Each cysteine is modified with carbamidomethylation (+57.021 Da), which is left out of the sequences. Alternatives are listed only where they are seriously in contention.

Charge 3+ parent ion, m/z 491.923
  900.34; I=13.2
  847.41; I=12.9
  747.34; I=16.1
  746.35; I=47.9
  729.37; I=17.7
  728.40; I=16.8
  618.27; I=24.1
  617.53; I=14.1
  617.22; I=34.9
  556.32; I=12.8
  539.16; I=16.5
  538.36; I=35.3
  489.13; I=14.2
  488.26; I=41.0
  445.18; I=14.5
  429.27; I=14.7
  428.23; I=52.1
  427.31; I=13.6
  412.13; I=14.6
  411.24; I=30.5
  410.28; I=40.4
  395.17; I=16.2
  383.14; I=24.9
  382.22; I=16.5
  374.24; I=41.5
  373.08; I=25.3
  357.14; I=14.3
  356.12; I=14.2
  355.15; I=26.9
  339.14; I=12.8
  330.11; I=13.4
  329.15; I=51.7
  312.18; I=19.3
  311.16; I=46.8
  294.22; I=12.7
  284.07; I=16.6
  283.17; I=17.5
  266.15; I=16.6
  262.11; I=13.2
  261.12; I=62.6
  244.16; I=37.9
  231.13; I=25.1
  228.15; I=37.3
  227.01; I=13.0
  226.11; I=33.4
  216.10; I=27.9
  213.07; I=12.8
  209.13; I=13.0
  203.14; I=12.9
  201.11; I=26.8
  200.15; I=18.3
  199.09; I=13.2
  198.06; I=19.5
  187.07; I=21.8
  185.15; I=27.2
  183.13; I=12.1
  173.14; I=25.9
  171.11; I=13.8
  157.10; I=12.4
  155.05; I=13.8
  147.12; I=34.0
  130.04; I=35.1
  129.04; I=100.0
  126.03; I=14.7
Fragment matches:
  129.04 y1-18
  147.12 y1
  198.06 b2-18
  216.10 b2
  261.12 y2
  311.16 b3-18
  329.15 b3
  374.24 y3
  428.23 b4
  488.26 y4
  489.13 y4 iso1
  556.32 b5
  617.22 y5
  728.40 b7
  729.37 y6-17
  746.35 y6
  747.34 y6 iso1
  847.41 y7
Proposed peptides:
  QSLVQATEENLNK - 99%
Modifications: none
Chemical formula: C61H104N18O24
Intensity explained: 42%
Protein: Inter alpha-trypsin inhibitor, heavy chain 4 (Itih4, A6X935)
Protein positions: 324-336

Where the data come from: The sample under study is from Mus musculus. Digestion enzyme: trypsin. Expect fragment mass errors of up to 0.5 m/z.